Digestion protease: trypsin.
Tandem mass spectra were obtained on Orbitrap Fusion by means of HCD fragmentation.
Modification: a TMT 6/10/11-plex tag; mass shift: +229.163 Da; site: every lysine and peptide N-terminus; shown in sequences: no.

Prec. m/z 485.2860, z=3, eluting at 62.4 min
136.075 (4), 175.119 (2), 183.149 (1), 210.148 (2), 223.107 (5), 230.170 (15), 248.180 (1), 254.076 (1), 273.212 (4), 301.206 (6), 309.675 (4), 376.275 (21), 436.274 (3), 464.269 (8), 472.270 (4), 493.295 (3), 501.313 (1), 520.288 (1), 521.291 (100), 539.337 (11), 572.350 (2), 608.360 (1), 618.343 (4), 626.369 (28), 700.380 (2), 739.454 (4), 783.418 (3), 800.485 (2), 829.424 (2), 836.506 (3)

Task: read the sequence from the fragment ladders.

With a charge of 3+, the precursor at m/z 485.2860 amounts to 1452.836 Da as a neutral molecule.

y series, read from the C-terminus, starting from water plus a proton (19.018):
y1 376.275: +357.257 = K(+229.16)
y2 539.337: +163.062 = Y
y3 626.369: +87.032 = S
y4 739.454: +113.085 = L/I
y5 836.506: +97.052 = P
Last y -> MH+ (whole peptide): 617.34 = a gap, not read here

b series | from N-terminus | start H+ (1.007):
b1 301.206: +300.199 = A with the terminal +229.16
b2 464.269: +163.063 = Y
b3 521.291: +57.022 = G
b4 618.343: +97.052 = P

The matching sequence is AYGPPISYK, which has a calculated mass of 1452.838 Da. The masses do not tell L from I, so that choice is not read from the ladders.

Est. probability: 99%
Assigned peaks: 136.075 immonium Y | 230.170 whole tag | 273.212 a_1+ | 301.206 b_1+ | 376.275 y_1+ | 436.274 a_2+ | 464.269 b_2+ | 493.295 a_3+ | 521.291 b_3+ | 539.337 y_2+ | 608.360 y_3-H2O+ | 618.343 b_4+ | 626.369 y_3+ | 739.454 y_4+ | 836.506 y_5+